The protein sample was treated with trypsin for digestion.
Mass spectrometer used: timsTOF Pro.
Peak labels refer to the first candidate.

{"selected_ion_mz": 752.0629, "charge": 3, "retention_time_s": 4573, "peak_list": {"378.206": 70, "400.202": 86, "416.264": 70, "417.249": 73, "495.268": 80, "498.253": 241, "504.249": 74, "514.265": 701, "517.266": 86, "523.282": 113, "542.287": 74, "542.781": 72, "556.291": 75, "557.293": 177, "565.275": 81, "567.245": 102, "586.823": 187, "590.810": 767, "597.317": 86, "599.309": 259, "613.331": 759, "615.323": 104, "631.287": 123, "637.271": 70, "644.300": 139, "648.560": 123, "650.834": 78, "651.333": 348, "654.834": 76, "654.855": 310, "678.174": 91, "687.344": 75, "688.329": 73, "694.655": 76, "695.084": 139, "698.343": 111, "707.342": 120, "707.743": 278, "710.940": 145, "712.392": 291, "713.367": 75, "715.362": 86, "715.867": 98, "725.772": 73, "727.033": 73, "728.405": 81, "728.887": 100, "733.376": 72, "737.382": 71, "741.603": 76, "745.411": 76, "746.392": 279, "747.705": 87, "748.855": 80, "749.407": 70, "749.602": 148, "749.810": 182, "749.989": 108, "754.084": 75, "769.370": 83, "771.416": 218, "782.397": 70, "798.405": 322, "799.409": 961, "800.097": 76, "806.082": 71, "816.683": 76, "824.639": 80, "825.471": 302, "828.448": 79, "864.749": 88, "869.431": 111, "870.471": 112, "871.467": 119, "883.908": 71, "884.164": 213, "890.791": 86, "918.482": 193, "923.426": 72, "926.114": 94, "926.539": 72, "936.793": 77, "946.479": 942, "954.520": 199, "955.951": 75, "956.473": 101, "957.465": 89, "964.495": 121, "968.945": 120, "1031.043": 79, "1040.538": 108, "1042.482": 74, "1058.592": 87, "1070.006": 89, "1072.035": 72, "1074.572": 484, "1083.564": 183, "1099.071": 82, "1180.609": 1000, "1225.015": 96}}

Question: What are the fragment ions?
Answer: {"y3 +WHR": 498.25, "y4 +T": 599.31, "y5 +L": 712.39, "y6 +I": 825.47, "y7 +E": 954.52, "y8 +E": 1083.56, "y8 2+": 542.29, "y9 +P": 1180.61, "y9 2+": 590.81, "y10 2+ +K": 654.86, "y11 2+ +F": 728.41, "b4": 514.27, "b5 +V": 613.33, "b6 +W": 799.41, "b6 2+": 400.20, "b7 +F": 946.48, "b8 +K": 1074.57, "b10 2+ +PE": 650.83, "b11 2+ +E": 715.36, "b13 2+ +IL": 828.45, "b16 2+ +TWH": 1040.54, "b6-NH3": 782.40, "b14-NH3 2+": 870.47, "a6": 771.42, "a7": 918.48, "parent-NH3 3+": 746.39, "b11 2+ isotope": 715.87}

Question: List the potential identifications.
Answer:
* REIDVWFKPEEILTWHR | 0.99

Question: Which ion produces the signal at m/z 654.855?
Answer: You are looking at y10 2+ at m/z 654.855, which corresponds to the last 10 residues (KPEEILTWHR), charge 2+.

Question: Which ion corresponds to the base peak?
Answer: m/z: 1180.609 | Ion: y9 | Description: the last 9 residues (PEEILTWHR), charge 1+

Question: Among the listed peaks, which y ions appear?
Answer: y3, y4, y5, y6, y7, y8, y9, y10 and y11.